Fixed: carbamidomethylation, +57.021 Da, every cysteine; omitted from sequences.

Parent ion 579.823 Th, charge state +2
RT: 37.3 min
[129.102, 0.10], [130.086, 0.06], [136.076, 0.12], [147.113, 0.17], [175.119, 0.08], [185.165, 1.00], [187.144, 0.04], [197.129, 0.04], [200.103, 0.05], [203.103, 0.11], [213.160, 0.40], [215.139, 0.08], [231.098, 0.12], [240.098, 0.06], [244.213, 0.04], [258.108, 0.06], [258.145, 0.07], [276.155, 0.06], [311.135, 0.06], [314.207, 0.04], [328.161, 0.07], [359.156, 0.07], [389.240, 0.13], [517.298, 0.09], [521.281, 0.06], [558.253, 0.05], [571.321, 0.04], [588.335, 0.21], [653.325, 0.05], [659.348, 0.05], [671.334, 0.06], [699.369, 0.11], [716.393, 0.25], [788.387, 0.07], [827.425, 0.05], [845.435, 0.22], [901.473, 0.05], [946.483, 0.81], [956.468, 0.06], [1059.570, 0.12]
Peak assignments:
147.113 → y1
276.155 → y2
389.240 → y3
517.298 → y4
588.335 → y5
716.393 → y6
845.435 → y7
946.483 → y8
1059.570 → y9
213.160 → b2
314.207 → b3
129.102 → y1-H2O
130.086 → y1-NH3
258.145 → y2-H2O
699.369 → y6-NH3
827.425 → y7-H2O
521.281 → y9-H2O++
185.165 → a2
187.144 → int(LT-CO)
197.129 → int(LT-H2O)
200.103 → int(QA)
203.103 → int(TE-CO)
215.139 → int(LT)
231.098 → int(TE)
240.098 → int(EQ-H2O)
258.108 → int(EQ)
328.161 → int(QAQ)
359.156 → int(TEQ)
Sequence: VLTEQAQLEK (prob. 0.99)
Calculated monoisotopic mass: 1157.6292 Da | Backbone bonds with an ion: 9 of 9 | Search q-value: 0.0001 | From protein: AP complex subunit sigma (EHI_103550, A0A8U0WPQ7) | Location: 141-150 | Residues the ladder does not order: none

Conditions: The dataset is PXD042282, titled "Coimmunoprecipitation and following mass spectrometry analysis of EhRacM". The sample comes from Entamoeba histolytica HM-1:IMSS. The sample: strain: HM-1:IMSS; material: trophozoites; genotype: HA-EhRacM overexpression; treatment: DSP crosslinking; medium: BIS medium; extract: anti-HA co-immunoprecipitation eluate. The proteins were cleaved with trypsin. MS instrument: Orbitrap Fusion Lumos.